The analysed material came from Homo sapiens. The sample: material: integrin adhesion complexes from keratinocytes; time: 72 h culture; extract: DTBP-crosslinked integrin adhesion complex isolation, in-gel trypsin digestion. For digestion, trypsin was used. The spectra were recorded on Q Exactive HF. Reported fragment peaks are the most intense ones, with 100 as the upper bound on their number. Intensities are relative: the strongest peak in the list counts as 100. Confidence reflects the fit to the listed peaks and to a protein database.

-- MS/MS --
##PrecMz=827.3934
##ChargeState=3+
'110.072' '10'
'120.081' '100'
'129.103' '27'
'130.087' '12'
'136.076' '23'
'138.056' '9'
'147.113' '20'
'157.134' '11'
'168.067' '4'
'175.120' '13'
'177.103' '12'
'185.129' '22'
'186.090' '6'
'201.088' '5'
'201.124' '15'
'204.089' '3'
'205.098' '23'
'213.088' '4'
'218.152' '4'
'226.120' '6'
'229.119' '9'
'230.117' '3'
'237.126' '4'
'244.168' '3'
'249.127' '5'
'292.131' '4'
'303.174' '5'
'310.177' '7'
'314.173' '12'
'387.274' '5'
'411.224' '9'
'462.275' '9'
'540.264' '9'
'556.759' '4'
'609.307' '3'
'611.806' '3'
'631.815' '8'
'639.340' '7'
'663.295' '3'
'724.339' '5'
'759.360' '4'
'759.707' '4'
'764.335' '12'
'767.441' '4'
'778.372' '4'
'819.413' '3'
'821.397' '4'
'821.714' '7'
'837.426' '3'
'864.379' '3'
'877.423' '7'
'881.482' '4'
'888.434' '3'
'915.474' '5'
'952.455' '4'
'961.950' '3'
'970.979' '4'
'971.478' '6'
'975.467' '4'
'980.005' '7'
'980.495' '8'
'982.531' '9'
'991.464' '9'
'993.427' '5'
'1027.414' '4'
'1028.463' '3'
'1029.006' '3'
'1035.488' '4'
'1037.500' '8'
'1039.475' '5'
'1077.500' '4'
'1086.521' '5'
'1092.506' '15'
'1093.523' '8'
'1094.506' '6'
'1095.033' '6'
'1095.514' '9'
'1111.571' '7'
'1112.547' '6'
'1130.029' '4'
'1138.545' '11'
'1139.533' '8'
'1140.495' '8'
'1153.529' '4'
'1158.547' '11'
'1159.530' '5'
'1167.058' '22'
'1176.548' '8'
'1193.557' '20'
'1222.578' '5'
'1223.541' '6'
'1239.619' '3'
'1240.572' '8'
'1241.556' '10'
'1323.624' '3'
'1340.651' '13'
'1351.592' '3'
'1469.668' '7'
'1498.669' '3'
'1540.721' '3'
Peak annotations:
147.113,y(1)
310.177,y(2)
411.224,y(3)
540.264,y(4)
639.340,y(5)
767.441,y(6)
881.482,y(7)
982.531,y(8)
1111.571,y(9)
1239.619,y(10)
1340.651,y(11)
915.474,y(15)^2
980.005,y(16)^2
1037.500,y(17)^2
1095.033,y(18)^2
1138.545,y(19)^2
759.360,y(19)^3
1167.058,y(20)^2
778.372,y(20)^3
205.098,b(2)
292.131,b(3)
1027.414,b(9)
1140.495,b(10)
1241.556,b(11)
1498.669,b(13)
1035.488,b(18)^2
129.103,y(1)-18
130.087,y(1)-17
1222.578,y(10)-17
611.806,y(10)-17^2
1323.624,y(11)-17
970.979,y(16)-18^2
971.478,y(16)-17^2
1029.006,y(17)-17^2
1086.521,y(18)-17^2
1130.029,y(19)-17^2
1223.541,b(11)-18
1351.592,b(12)-18
961.950,b(17)-18^2
1077.500,b(19)-17^2
1158.547,b(20)-18^2
177.103,a(2)
821.397,p-18^3
821.714,p-17^3
201.124,internal-VE-28
229.119,internal-VE
120.081,imm. F
136.076,imm. Y
Call: FGSDDEGRYLTQETNKVETYK (confidence 99%)
Elemental formula: C107H162N28O40
Mass error: +3.2 ppm
Share of listed intensity explained: 58%
Bonds covered: 18 of 20
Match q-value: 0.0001
Protein's organism: Homo sapiens
Order taken from the database: G7-Y9